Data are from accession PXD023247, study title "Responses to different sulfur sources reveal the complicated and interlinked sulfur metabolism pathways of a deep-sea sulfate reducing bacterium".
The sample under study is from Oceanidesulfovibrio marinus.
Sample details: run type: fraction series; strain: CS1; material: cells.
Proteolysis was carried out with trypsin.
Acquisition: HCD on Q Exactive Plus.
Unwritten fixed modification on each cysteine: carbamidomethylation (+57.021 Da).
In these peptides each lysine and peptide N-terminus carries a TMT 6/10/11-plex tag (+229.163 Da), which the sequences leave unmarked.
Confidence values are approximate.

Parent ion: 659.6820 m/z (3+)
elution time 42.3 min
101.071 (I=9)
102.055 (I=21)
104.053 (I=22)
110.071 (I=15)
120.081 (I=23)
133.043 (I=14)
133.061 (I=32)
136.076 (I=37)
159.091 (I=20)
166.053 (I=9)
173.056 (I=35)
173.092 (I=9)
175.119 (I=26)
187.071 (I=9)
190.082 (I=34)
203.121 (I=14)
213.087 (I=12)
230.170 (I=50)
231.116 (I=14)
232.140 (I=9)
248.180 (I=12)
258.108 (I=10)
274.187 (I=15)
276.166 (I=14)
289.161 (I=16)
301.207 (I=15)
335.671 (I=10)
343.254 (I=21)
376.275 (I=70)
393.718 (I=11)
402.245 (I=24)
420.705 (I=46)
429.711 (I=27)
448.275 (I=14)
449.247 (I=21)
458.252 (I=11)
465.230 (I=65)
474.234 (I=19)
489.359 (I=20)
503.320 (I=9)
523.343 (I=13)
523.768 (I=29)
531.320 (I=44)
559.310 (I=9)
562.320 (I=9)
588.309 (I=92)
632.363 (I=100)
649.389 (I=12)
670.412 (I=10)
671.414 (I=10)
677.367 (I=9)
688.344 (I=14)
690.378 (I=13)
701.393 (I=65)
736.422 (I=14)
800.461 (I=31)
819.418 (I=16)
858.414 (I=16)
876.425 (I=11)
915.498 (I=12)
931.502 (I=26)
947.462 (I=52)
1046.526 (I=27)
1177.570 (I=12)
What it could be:
  NNTETSAVMVIGEIGGR (0.99)
Formula: C79[13C]4H142N23[15N]O29S; Calculated monoisotopic mass: 1976.0200 Da; Error: +2.1 ppm; Cleavages seen: 12 of 16; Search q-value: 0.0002; Precursor neutral mass: 1976.024 Da; Residues whose order the peaks leave open: N1-N2, T3-E4, T5-S6, G12-E13
Peak identities: 102.06 E immonium, 104.05 M immonium, 175.12 y1, 230.17 tag ion, 232.14 y2, 289.16 y3, 402.25 y4, 458.25 b2, 588.31 y6, 688.34 b4, 701.39 y7, 800.46 y8, 858.41 b6-H2O, 876.43 b6, 931.50 y9, 947.46 b7, 1046.53 b8, 1177.57 b9
Probably mixed in: AFNQEPDACWECYSCIK (4+, m/z 659.81): 376.28 y1, 448.28 b2, 489.36 y2, 562.32 b3, 649.39 y3, 690.38 b4, 736.42 y4, 819.42 b5